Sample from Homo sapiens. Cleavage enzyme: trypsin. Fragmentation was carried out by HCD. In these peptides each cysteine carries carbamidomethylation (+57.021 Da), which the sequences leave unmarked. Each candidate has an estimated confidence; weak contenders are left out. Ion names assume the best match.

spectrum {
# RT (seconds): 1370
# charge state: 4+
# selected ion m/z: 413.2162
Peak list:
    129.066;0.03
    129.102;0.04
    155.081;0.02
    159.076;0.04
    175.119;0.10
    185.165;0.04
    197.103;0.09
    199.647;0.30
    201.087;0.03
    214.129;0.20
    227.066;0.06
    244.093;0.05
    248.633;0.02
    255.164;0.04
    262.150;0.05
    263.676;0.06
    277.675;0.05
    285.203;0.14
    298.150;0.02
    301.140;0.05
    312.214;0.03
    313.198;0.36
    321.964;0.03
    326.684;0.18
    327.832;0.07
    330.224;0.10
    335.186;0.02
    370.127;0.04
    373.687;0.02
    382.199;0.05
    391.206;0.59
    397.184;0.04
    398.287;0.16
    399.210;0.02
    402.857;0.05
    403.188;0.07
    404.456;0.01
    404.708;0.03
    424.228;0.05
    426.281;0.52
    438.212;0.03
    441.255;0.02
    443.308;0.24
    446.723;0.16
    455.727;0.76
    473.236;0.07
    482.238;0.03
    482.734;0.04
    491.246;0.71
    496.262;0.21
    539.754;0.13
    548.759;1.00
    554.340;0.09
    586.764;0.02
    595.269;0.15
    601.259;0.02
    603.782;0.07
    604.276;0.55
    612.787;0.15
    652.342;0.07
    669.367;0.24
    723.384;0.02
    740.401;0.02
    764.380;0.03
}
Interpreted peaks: y1 at 175.119; b2-17 at 197.103; AE internal at 201.087; b2 at 214.129; QD internal at 244.093; y4^2 at 248.633; y2 at 262.150; b5^2 at 277.675; a3 at 285.203; b3 at 313.198; y5^2 at 326.684; y8^3 at 327.832; b6^2 at 335.186; y6-18^2 at 382.199; y6^2 at 391.206; a4 at 398.287; y3 at 399.210; b4 at 426.281; y7-18^2 at 446.723; y7^2 at 455.727; y8-18^2 at 482.238; y8-17^2 at 482.734; y8^2 at 491.246; y4 at 496.262; y9-18^2 at 539.754; y9^2 at 548.759; b5 at 554.340; y10-18^2 at 603.782; y10-17^2 at 604.276; y10^2 at 612.787; b6-17 at 652.342; b6 at 669.367; b7-17 at 723.384; b7 at 740.401; y6-17 at 764.380
Candidate peptides:
* GRVIQDAEERPHSR	0.99
Mods: none | Formula: C67H112N26O23 | Mass error: -2.2 ppm | Share of listed intensity explained: 81% | Backbone bonds with an ion: 12 of 13 | Source protein: Serine/threonine-protein kinase PLK4 (PLK4, O00444) | Position in protein: 358-371 | Observed mass: 1648.836 Da